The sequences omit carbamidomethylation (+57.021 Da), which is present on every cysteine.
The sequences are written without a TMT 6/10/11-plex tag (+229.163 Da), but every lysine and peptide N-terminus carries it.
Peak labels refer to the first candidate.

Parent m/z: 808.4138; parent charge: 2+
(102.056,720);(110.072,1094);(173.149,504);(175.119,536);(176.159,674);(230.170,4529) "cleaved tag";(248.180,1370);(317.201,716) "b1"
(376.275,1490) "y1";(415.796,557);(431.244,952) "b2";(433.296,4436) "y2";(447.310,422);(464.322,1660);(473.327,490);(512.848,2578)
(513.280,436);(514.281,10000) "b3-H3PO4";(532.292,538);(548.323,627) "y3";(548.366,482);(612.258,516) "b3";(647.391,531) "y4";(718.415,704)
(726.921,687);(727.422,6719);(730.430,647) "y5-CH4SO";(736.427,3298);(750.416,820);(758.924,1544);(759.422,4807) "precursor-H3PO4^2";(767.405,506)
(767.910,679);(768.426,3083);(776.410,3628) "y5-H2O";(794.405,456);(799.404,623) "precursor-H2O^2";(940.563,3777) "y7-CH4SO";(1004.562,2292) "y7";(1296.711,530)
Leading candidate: SNT(ph)PIM(ox)VDGK (very high, 99%)
Modified residues: phosphorylation on T3 and oxidation on M6
Chemical formula: C60[13C]8H117N14[15N]2O24PS
Monoisotopic mass: 1614.8094 Da
Mass error: +2.3 ppm
Bond coverage: 7 of 9
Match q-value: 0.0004
Protein: Glucose-6-phosphate isomerase (gpia, Q8QFU2)
Residues: 106-115
Order taken from the database: P4-M6

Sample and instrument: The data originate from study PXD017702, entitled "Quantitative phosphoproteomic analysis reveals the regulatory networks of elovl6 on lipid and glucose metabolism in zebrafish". The sample comes from Danio rerio. Sample conditions: material: liver; extract: IMAC phosphopeptide enrichment; tmt mix: wild type and elovl6 knockout livers. For digestion, trypsin was used. Fragmentation was carried out by HCD, with Q Exactive Plus as the instrument.